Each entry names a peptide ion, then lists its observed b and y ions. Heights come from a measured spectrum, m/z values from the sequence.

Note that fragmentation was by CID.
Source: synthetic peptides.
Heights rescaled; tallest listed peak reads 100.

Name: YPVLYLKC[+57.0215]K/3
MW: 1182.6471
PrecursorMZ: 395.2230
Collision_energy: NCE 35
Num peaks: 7
147.113 4 y_1
261.123 2 b_2
412.739 2 y_6^2
462.273 26 y_7^2
510.799 100 y_8^2
711.386 1 y_5
824.470 1 y_6

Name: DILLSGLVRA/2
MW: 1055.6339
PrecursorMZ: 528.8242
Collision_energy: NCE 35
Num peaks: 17
229.118 12 b_2
246.156 9 y_2
342.202 20 b_3
345.224 10 y_3
414.769 10 y_8^2
455.286 23 b_4
458.309 5 y_4
471.311 2 y_9^2
484.300 100 b_9^2
515.330 21 y_5
542.318 11 b_5
599.340 3 b_6
602.362 42 y_6
712.424 8 b_7
715.446 21 y_7
811.492 11 b_8
828.530 17 y_8

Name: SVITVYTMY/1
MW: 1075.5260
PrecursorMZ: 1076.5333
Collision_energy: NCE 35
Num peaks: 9
401.239 4 b_4
500.308 12 b_5
577.233 8 y_4
663.371 19 b_6
676.301 6 y_5
764.419 48 b_7
777.349 8 y_6
890.433 6 y_7
895.459 100 b_8

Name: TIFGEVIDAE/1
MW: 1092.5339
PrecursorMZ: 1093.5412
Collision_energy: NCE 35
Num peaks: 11
334.124 4 y_3
447.209 1 y_4
546.277 12 y_5
548.271 10 b_5
647.340 46 b_6
675.320 3 y_6
732.341 17 y_7
760.424 35 b_7
875.451 65 b_8
879.409 45 y_8
946.488 100 b_9

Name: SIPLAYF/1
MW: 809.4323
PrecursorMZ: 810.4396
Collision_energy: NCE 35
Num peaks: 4
411.260 2 b_4
482.297 13 b_5
610.324 100 y_5
645.361 29 b_6

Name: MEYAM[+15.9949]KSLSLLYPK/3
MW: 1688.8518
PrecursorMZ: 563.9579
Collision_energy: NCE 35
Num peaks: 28
244.166 5 y_2
261.090 14 b_2
360.718 3 y_6^2
385.664 1 b_6^2
407.229 10 y_3
417.260 2 y_7^2
424.154 7 b_3
429.180 4 b_7^2
460.776 3 y_8^2
485.722 6 b_8^2
495.191 2 b_4
520.313 17 y_4
524.824 3 y_9^2
529.238 7 b_9^2
585.780 5 b_10^2
598.341 4 y_10^2
633.397 15 y_5
642.226 10 b_5
715.392 100 y_12^2
720.429 27 y_6
723.854 6 b_12^2
770.321 5 b_6
772.380 5 b_13^2
779.913 34 y_13^2
833.513 4 y_7
857.353 3 b_7
920.545 2 y_8
970.437 2 b_8

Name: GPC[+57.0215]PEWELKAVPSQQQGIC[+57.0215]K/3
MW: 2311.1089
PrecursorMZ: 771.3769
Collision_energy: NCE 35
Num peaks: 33
307.143 2 y_2
315.112 8 b_3
477.249 2 y_4
523.258 33 y_9^2
541.208 5 b_5
572.793 3 y_10^2
584.776 7 b_10^2
605.308 2 y_5
634.311 22 b_11^2
672.359 4 y_12^2
682.837 2 b_12^2
726.353 3 b_13^2
727.287 7 b_6
728.901 5 y_13^2
733.366 3 y_6
793.422 3 y_14^2
854.412 2 b_15^2
856.329 2 b_7
861.425 2 y_7
886.462 8 y_15^2
948.457 4 y_8
950.983 2 y_16^2
969.413 4 b_8
999.509 100 y_17^2
1003.494 2 b_18^2
1045.510 79 y_9
1079.525 15 y_18^2
1083.509 2 b_19^2
1097.508 1 b_9
1144.578 2 y_10
1168.546 3 b_10
1215.615 2 y_11
1267.614 14 b_11

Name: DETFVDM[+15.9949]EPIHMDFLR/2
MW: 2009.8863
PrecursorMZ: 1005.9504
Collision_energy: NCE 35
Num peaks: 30
346.124 5 b_3
435.271 27 y_3
493.193 5 b_4
514.771 2 y_8^2
550.298 20 y_4
592.261 10 b_5
652.810 25 y_10^2
681.339 38 y_5
707.288 10 b_6
710.323 18 y_11^2
759.858 22 y_12^2
788.818 5 b_13^2
818.398 62 y_6
833.392 32 y_13^2
854.324 10 b_7
862.353 12 b_14^2
883.916 55 y_14^2
931.482 10 y_7
948.437 55 y_15^2
983.366 22 b_8
1028.535 100 y_8
1157.577 25 y_9
1193.503 10 b_10
1304.613 50 y_10
1330.562 15 b_11
1419.640 45 y_11
1461.603 12 b_12
1518.708 15 y_12
1576.629 18 b_13
1836.782 8 b_15

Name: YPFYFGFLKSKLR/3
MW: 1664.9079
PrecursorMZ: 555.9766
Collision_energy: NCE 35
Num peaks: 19
175.119 1 y_1
261.123 4 b_2
408.192 3 b_3
416.298 1 y_3
446.292 1 y_7^2
474.803 4 y_8^2
503.330 10 y_4
548.337 7 y_9^2
571.255 4 b_4
582.300 3 b_9^2
625.816 1 b_10^2
629.869 18 y_10^2
631.425 6 y_5
689.863 3 b_11^2
703.403 100 y_11^2
744.509 3 y_6
746.405 3 b_12^2
751.930 54 y_12^2
775.345 1 b_6

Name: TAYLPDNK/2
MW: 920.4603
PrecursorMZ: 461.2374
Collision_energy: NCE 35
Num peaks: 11
173.092 27 b_2
261.156 9 y_2
336.155 23 b_3
375.195 13 y_6^2
376.183 4 y_3
449.239 24 b_4
473.235 51 y_4
586.320 29 y_5
661.319 4 b_6
749.383 100 y_6
820.420 1 y_7